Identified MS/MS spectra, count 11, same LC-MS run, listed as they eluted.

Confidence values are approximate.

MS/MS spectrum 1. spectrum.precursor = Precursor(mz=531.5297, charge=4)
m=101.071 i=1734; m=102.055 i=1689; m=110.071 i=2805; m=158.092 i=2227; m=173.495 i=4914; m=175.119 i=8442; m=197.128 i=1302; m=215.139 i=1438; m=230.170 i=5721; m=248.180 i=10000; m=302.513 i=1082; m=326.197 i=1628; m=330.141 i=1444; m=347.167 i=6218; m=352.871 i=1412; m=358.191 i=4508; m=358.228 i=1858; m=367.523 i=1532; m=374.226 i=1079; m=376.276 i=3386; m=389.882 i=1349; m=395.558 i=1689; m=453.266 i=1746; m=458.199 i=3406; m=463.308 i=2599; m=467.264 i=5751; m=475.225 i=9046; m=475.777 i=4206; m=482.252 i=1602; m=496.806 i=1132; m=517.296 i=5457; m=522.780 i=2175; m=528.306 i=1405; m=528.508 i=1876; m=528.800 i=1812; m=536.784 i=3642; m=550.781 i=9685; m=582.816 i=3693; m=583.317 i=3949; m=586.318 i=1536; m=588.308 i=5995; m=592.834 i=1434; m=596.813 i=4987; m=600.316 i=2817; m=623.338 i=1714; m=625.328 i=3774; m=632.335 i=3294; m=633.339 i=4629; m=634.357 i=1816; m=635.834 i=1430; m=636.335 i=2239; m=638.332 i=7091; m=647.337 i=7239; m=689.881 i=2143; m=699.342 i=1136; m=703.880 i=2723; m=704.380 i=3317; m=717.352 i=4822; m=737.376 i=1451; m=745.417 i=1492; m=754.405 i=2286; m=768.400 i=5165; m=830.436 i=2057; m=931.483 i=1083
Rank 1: [TMT6plex]-QHRPGQQMTLEIQGDR, probability 99%
Modified residues: a TMT 6/10/11-plex tag on the N-terminus; Monoisotopic mass: 2122.0905 Da; Precursor mass error: -0.4 ppm; Explained intensity: 50%; Precursor neutral mass: 2122.090 Da
Peak assignments:
101.071  imm. Q
102.055  imm. E
110.071  imm. H
158.092  y1-NH3
175.119  y1
197.128  TL-H2O internal
215.139  TL internal
230.170  tag ion
326.197  b3++
330.141  y3-NH3
347.167  y3
358.228  b1
458.199  y4-NH3
467.264  b6++
475.225  y4
522.780  b7-NH3++
588.308  y5
596.813  b8++
634.357  b3-NH3
638.332  b9-H2O++
647.337  b9++
699.342  y6-H2O
703.880  b10++
704.380  b10++ iso1
717.352  y6
768.400  b11++
830.436  y7
931.483  y8

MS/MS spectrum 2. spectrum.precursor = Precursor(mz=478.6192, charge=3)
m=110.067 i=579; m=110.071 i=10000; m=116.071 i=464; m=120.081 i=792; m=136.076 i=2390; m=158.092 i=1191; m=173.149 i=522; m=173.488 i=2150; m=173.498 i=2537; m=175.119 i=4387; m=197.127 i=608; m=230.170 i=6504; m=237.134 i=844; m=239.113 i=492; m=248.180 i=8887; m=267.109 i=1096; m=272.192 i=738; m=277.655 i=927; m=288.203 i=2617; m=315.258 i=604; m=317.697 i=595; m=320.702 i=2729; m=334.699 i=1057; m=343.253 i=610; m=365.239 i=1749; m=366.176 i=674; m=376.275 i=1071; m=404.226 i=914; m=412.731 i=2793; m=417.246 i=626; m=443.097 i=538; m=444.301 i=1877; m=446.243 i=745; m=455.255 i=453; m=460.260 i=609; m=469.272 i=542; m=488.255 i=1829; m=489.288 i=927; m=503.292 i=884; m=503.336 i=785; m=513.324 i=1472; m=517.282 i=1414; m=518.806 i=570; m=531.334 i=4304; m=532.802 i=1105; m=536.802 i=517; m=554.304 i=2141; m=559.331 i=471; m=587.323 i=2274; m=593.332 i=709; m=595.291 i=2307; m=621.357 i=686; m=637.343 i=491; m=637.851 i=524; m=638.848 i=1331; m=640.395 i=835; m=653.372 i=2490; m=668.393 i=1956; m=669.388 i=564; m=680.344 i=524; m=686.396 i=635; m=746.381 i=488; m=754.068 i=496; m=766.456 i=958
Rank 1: [TMT6plex]-ITSHLVHELR, probability 99%
Modified residues: a TMT 6/10/11-plex tag on the N-terminus; Monoisotopic mass: 1432.8353 Da; Precursor mass error: +0.3 ppm; Explained intensity: 47%; Protein match: Acetyl-CoA acyltransferase 2 (ACAA2, A0A8D0NUH5); Precursor neutral mass: 1432.836 Da
Peak assignments:
110.071  imm. H
158.092  y1-NH3
175.119  y1
230.170  tag ion
277.655  y4++
288.203  y2
315.258  a1
334.699  b4++
343.253  b1
366.176  VHE internal
417.246  y3
444.301  b2
503.336  a3
513.324  b3-H2O
531.334  b3
554.304  y4
621.357  b9-H2O++
640.395  a4
653.372  y5
668.393  b4
766.456  y6

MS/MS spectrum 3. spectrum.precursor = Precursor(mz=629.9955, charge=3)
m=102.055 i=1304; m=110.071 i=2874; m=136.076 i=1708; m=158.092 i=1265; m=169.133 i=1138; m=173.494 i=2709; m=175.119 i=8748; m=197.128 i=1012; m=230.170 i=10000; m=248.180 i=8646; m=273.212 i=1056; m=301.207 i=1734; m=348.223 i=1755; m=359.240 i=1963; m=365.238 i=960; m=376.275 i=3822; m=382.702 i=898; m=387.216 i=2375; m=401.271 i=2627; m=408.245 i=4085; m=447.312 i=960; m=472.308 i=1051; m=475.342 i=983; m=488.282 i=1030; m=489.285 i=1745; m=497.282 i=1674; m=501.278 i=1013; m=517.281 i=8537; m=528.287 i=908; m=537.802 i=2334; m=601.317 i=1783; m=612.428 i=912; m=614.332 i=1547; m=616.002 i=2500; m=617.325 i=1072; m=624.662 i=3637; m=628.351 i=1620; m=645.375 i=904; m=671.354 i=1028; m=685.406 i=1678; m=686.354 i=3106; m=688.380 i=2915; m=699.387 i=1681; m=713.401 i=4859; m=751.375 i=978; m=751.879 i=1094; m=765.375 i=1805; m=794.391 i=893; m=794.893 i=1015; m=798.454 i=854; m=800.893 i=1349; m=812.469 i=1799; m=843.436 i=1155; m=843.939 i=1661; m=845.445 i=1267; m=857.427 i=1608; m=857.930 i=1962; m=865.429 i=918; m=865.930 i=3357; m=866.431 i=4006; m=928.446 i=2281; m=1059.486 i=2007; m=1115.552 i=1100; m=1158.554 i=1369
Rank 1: [TMT6plex]-ASEPVVMGDREEALR, probability 99%
Modified residues: a TMT 6/10/11-plex tag on the N-terminus; Monoisotopic mass: 1886.9723 Da; Precursor mass error: -4.0 ppm; Explained intensity: 46%; Precursor neutral mass: 1886.965 Da
Peak assignments:
102.055  imm. E
158.092  y1-NH3
175.119  y1
230.170  tag ion
273.212  a1
301.207  b1
359.240  y3
387.216  y6++
488.282  y4
489.285  a3
517.281  b3
614.332  b4
617.325  y5
685.406  a5
686.354  y12++
713.401  b5
765.375  b12++
794.391  y14++
794.893  y14++ iso1
800.893  b13++
812.469  b6
928.446  y8-NH3
1059.486  y9-NH3
1115.552  b9
1158.554  y10-NH3

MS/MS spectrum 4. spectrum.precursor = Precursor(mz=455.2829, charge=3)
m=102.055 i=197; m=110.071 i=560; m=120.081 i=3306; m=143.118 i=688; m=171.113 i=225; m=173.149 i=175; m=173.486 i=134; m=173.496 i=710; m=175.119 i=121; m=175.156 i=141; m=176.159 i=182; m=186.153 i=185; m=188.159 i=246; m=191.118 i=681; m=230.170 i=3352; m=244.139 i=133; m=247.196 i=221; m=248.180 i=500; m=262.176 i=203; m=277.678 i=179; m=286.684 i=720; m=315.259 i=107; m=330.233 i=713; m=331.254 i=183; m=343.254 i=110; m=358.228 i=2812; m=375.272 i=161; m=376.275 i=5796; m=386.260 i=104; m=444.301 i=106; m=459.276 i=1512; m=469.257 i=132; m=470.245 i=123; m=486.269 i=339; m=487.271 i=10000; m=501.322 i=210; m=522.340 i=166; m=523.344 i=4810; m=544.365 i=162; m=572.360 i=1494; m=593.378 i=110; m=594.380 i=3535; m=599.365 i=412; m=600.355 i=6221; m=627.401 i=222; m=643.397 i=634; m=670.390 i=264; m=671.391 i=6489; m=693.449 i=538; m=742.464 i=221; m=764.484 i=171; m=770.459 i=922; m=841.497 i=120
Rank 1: [TMT6plex]-QEIAVAFK[TMT6plex], probability 99%
Modified residues: a TMT 6/10/11-plex tag on the N-terminus and a TMT 6/10/11-plex tag on K8; Monoisotopic mass: 1362.8277 Da; Precursor mass error: -0.6 ppm; Explained intensity: 88%; Precursor neutral mass: 1362.827 Da
Peak assignments:
102.055  imm. E
120.081  imm. F
143.118  AV-CO internal
171.113  AV internal
230.170  tag ion
262.176  y2++
330.233  a1
358.228  b1
376.275  y1
459.276  a2
469.257  b2-H2O
470.245  b2-NH3
487.271  b2
523.344  y2
572.360  a3
594.380  y3
600.355  b3
643.397  a4
671.391  b4
693.449  y4
742.464  a5
764.484  y5
770.459  b5
841.497  b6

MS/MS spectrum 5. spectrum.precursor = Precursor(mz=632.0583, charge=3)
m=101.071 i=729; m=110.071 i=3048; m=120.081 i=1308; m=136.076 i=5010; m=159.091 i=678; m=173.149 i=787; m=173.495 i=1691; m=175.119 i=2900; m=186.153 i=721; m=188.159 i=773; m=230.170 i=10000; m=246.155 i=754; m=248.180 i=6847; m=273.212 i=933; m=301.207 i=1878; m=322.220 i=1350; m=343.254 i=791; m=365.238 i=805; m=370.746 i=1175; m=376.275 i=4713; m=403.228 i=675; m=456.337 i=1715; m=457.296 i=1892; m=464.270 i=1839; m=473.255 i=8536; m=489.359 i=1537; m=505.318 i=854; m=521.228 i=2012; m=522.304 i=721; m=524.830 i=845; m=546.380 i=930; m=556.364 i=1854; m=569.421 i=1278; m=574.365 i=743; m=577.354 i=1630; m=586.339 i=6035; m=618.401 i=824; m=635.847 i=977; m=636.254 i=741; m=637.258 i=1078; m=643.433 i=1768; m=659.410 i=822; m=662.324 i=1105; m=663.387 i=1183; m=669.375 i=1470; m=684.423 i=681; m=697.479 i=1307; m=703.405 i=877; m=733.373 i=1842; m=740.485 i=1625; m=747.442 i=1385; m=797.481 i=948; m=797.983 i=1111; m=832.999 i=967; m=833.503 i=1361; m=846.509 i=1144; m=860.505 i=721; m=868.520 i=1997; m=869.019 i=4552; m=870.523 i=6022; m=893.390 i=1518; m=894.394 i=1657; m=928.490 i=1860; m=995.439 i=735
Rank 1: [TMT6plex]-AYINK[TMT6plex]VEELK[TMT6plex], probability 99%
Modified residues: a TMT 6/10/11-plex tag on the N-terminus, a TMT 6/10/11-plex tag on K5 and a TMT 6/10/11-plex tag on K10; Monoisotopic mass: 1893.1544 Da; Precursor mass error: -0.7 ppm; Explained intensity: 30%; Precursor neutral mass: 1893.153 Da
Peak assignments:
136.076  imm. Y
230.170  tag ion
273.212  a1
301.207  b1
376.275  y1
464.270  b2
489.359  y2
524.830  b5++
574.365  b6++
577.354  b3
618.401  y3
659.410  y7++
703.405  b8++
747.442  y4
797.481  y9++
797.983  y9++ iso1
846.509  y5
Apparently also in the isolation window: [TMT6plex]-AGVVQEDVQPPGLK[TMT6plex]/3 at m/z 632.37, with b3 457.296, y3 546.380, b4 556.364, y4 643.433, b5 684.423, y5 740.485, b7 928.490

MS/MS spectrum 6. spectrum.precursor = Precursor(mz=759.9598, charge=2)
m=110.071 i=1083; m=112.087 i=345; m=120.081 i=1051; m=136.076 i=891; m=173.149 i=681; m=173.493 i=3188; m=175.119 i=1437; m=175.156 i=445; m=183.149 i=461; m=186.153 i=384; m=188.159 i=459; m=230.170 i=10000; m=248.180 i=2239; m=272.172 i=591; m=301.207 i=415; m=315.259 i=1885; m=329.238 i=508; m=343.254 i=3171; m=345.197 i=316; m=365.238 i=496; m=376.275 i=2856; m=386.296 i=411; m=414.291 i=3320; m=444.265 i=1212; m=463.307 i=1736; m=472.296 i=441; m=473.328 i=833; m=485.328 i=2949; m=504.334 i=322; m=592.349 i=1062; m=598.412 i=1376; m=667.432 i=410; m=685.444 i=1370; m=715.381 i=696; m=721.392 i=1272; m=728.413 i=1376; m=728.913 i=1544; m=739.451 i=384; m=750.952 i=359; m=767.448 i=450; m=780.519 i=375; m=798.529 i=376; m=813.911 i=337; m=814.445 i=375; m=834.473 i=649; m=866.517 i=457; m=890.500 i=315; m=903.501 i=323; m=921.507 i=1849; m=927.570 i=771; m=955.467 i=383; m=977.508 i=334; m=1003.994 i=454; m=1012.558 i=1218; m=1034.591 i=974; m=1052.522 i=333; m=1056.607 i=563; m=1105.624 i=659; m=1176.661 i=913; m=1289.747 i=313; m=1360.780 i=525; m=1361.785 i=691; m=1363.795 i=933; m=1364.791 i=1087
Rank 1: [TMT6plex]-LAALSIEESK[TMT6plex], probability 99%
Modified residues: a TMT 6/10/11-plex tag on the N-terminus and a TMT 6/10/11-plex tag on K10; Monoisotopic mass: 1517.9071 Da; Precursor mass error: -1.3 ppm; Explained intensity: 57%; Precursor neutral mass: 1517.905 Da
Peak assignments:
230.170  tag ion
315.259  a1
343.254  b1
376.275  y1
386.296  a2
414.291  b2
463.307  y2
485.328  b3
592.349  y3
598.412  b4
667.432  b5-H2O
685.444  b5
721.392  y4
750.952  p-H2O++
780.519  b6-H2O
798.529  b6
834.473  y5
903.501  y6-H2O
921.507  y6
927.570  b7
1034.591  y7
1056.607  b8
1105.624  y8
1176.661  y9

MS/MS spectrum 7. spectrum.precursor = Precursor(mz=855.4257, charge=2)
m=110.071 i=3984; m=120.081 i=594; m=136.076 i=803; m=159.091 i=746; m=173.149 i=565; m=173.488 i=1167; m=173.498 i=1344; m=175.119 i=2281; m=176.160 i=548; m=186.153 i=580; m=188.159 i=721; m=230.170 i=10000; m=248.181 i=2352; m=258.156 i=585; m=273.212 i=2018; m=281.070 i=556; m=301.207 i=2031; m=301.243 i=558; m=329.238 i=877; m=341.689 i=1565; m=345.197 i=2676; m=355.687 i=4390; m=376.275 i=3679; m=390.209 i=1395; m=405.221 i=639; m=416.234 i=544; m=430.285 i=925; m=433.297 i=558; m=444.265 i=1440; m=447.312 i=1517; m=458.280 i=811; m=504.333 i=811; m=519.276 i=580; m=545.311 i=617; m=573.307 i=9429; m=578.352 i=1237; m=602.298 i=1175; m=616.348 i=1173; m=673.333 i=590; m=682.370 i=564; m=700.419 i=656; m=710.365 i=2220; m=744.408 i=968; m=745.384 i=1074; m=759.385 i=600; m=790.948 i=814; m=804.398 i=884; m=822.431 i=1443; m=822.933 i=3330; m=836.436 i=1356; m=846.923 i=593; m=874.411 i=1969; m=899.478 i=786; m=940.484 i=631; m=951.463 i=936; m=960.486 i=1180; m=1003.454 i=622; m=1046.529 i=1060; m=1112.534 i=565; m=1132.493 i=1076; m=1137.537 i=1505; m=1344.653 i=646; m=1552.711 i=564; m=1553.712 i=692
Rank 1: [TMT6plex]-DLDWDEEMAK[TMT6plex], probability 99%
Modified residues: a TMT 6/10/11-plex tag on the N-terminus and a TMT 6/10/11-plex tag on K10; Monoisotopic mass: 1708.8384 Da; Precursor mass error: -0.9 ppm; Explained intensity: 42%; Precursor neutral mass: 1708.837 Da
Peak assignments:
159.091  imm. W
230.170  tag ion
345.197  b1
376.275  y1
430.285  a2
447.312  y2
458.280  b2
545.311  a3
573.307  b3
578.352  y3
759.385  b4
836.436  y5
874.411  b5
951.463  y6
1003.454  b6
1132.493  b7
1137.537  y7

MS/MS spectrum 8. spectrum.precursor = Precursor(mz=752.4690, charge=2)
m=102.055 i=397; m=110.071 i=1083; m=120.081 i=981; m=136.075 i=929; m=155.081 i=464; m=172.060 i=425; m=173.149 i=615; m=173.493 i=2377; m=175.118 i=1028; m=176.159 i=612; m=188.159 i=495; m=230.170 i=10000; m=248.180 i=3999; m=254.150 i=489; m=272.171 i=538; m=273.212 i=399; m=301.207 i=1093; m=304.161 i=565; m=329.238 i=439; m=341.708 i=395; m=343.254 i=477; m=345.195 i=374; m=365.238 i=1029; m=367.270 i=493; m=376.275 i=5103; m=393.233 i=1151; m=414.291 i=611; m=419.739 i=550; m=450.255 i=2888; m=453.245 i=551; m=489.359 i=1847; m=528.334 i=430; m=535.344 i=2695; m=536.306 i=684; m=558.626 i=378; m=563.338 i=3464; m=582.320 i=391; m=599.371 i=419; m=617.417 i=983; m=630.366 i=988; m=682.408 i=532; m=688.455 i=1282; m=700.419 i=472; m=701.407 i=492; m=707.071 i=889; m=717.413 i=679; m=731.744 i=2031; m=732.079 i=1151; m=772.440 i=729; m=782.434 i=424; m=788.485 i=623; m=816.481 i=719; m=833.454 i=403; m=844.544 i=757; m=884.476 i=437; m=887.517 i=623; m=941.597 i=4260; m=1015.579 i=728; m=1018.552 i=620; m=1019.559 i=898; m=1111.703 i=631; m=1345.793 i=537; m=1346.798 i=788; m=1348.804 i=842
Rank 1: [TMT6plex]-YGLPGVAQLK[TMT6plex], probability 99%
Modified residues: a TMT 6/10/11-plex tag on the N-terminus and a TMT 6/10/11-plex tag on K10; Monoisotopic mass: 1502.9226 Da; Precursor mass error: +0.5 ppm; Explained intensity: 56%; Precursor neutral mass: 1502.923 Da
Peak assignments:
136.075  imm. Y
155.081  PG internal
230.170  tag ion
254.150  PGV internal
365.238  a1
376.275  y1
393.233  b1
450.255  b2
453.245  PGVAQ internal
489.359  y2
535.344  a3
563.338  b3
617.417  y3
688.455  y4
717.413  b5
788.485  a6
816.481  b6
844.544  y6
887.517  b7
941.597  y7
1015.579  b8
1111.703  y9

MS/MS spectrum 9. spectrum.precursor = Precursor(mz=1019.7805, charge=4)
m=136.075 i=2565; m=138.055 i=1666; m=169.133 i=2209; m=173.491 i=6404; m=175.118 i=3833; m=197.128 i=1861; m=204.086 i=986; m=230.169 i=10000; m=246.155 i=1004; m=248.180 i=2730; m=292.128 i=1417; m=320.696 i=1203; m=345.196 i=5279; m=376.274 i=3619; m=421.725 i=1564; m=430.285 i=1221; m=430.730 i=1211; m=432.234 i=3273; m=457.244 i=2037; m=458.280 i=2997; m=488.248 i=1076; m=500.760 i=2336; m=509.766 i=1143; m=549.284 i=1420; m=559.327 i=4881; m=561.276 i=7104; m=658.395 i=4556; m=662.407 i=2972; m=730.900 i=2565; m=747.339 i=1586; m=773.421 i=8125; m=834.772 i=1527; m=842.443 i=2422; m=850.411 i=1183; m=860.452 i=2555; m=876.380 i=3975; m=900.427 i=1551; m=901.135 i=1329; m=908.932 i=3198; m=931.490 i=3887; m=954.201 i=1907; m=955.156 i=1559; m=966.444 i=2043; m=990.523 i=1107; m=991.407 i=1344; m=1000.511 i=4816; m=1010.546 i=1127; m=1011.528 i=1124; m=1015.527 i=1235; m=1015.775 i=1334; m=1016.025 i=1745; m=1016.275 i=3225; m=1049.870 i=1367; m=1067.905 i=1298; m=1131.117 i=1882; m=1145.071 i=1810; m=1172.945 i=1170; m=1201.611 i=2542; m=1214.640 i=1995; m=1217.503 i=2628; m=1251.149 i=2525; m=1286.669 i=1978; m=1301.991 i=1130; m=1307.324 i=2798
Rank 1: [TMT6plex]-DLTVDSASPVYQAVIK[TMT6plex]NQNK[TMT6plex]PEDEADEWAR, probability 99%
Modified residues: a TMT 6/10/11-plex tag on the N-terminus, a TMT 6/10/11-plex tag on K16 and a TMT 6/10/11-plex tag on K20; Monoisotopic mass: 4075.1107 Da; Precursor mass error: -4.4 ppm; Explained intensity: 61%; Precursor neutral mass: 4075.093 Da
Peak assignments:
136.075  imm. Y
169.133  PV-CO internal
175.118  y1
197.128  PV internal
230.169  tag ion
246.155  y2
292.128  YQ internal
345.196  b1
430.285  a2
432.234  y3
458.280  b2
488.248  PVYQ internal
559.327  b3
561.276  y4
658.395  b4
747.339  y6
773.421  b5
842.443  b6-H2O
860.452  b6
876.380  y7
900.427  y13-NH3++
908.932  y13++
931.490  b7
991.407  y8
1000.511  b8-H2O
1015.527  p-NH3++++
1015.775  p-NH3++++ iso1
1016.025  p-NH3++++ iso2
1016.275  p-NH3++++ iso3
1214.640  b10
1217.503  y10

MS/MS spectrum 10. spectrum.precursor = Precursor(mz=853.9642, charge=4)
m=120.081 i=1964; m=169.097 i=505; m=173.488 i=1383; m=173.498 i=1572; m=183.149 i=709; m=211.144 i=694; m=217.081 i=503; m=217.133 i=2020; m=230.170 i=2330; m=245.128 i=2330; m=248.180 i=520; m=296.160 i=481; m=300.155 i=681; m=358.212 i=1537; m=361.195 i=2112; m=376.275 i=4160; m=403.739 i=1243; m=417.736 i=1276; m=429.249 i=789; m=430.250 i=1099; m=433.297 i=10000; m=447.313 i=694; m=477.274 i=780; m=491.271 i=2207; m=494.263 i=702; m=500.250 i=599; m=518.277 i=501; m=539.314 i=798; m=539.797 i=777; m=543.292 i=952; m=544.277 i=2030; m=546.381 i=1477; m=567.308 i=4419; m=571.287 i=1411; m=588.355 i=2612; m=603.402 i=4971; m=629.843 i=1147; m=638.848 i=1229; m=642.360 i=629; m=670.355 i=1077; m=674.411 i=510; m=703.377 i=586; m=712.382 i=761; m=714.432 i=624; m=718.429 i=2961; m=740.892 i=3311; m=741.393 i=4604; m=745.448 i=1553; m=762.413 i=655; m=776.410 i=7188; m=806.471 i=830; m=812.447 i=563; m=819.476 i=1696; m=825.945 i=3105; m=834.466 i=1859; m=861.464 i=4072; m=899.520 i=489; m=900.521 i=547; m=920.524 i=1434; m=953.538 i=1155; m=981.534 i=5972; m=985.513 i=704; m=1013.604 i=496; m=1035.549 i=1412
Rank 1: [TMT6plex]-EAHPGLFPPTFGAVAPFLADLDTTDGLGK[TMT6plex], probability 99%
Modified residues: a TMT 6/10/11-plex tag on the N-terminus and a TMT 6/10/11-plex tag on K29; Monoisotopic mass: 3411.8120 Da; Precursor mass error: +4.6 ppm; Explained intensity: 83%; Precursor neutral mass: 3411.828 Da
Peak assignments:
120.081  imm. F
169.097  AP internal
217.081  DT internal
217.133  FP-CO internal
230.170  tag ion
245.128  FP internal
296.160  PPT internal
300.155  LAD internal
358.212  LFP internal
361.195  b5++
376.275  y1
417.736  b6++
429.249  APFL internal
430.250  b2
433.297  y2
491.271  b7++
500.250  PPTFG internal
518.277  y8++
539.314  a3
539.797  b8++
544.277  PFLAD internal
546.381  y3
567.308  b3
571.287  PPTFGA internal
603.402  y4
629.843  b10-H2O++
638.848  b10++
703.377  b5-H2O
712.382  b11++
718.429  y5
740.892  b12++
741.393  b12++ iso1
776.410  b13++
806.471  a6
819.476  y6
825.945  b14++
834.466  b6
861.464  b15++
920.524  y7
953.538  a7
981.534  b7
1035.549  y8

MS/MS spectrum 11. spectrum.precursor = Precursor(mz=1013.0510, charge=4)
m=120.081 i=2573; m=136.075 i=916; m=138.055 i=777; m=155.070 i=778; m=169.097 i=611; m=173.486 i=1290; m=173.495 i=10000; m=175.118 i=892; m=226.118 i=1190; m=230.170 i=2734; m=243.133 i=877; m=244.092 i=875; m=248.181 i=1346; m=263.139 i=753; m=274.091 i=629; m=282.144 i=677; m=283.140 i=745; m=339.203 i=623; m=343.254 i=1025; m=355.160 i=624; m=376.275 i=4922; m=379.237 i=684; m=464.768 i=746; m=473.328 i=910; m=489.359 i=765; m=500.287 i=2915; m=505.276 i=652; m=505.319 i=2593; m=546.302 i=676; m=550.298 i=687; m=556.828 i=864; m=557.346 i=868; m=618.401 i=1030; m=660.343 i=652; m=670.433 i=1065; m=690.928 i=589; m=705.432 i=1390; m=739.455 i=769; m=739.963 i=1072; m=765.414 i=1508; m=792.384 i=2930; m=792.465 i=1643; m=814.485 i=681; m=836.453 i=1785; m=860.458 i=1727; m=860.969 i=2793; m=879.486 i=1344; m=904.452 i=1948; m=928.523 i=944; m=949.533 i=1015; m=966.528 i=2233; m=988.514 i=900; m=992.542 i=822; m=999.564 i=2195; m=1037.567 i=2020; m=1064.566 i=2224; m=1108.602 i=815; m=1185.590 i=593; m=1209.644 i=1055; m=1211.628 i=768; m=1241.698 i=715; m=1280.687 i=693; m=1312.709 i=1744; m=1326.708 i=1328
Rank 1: [TMT6plex]-VLDLSGNALEALPPGQGLGPAEPPSLPQLQSLNLSGNR, probability 90%
Modified residues: a TMT 6/10/11-plex tag on the N-terminus; Monoisotopic mass: 4048.1796 Da; Precursor mass error: -1.2 ppm; Explained intensity: 26%; Precursor neutral mass: 4048.175 Da
Peak assignments:
175.118  y1
226.118  GPA internal
230.170  tag ion
282.144  PPS internal
283.140  PGQ internal
339.203  LPQ internal
355.160  GPAE internal
546.302  y5
550.298  PPGQGL internal
557.346  b3
660.343  y6
670.433  b4
739.455  b5-H2O
814.485  b6
860.458  y8
860.969  y16++
928.523  b7
988.514  y9
999.564  b8
1241.698  b10
1326.708  y12

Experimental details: In terms of species, the sample is from Sus scrofa domesticus. Experimental condition: strain: Large White; material: myocardial tissue. Proteolysis: trypsin. Fragmentation was carried out by HCD, with Orbitrap Fusion as the instrument.